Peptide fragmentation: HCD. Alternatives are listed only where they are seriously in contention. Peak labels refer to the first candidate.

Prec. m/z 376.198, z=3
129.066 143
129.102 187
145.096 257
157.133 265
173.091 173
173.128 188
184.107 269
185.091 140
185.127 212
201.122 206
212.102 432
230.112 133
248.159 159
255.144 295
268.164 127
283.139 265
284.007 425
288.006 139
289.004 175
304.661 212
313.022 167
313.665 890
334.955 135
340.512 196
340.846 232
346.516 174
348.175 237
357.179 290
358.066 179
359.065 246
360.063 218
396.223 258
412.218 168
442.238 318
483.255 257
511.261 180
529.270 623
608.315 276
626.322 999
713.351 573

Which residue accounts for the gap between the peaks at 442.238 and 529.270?
Observed 87.032, residue mass 87.032, matched to serine (S).

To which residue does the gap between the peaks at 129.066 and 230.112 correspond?
Spacing 101.046 -> threonine (T), residue mass 101.048.

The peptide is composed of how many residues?
The peptide has 12 residues.

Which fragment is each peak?
y6 (626.32); y6++ (313.67); y5 (529.27); y7 (713.35); b3-H2O (212.10); y4 (442.24); y7++ (357.18); y6-H2O (608.32); y3-H2O++ (184.11); int. AL-CO (157.13); b4-H2O (283.14); b5-H2O (396.22); int. TA-CO (145.10); b6-H2O (483.26); y7-H2O++ (348.18); y6-H2O++ (304.66); int. AL (185.13); int. LS (201.12); int. LS-CO (173.13); y1-H2O (129.10); y5-H2O (511.26); int. TA (173.09); y2 (248.16); b2 (129.07); int. SP (185.09); b3 (230.11)

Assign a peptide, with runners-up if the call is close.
{"AGTALSPSGHTK": "99%"}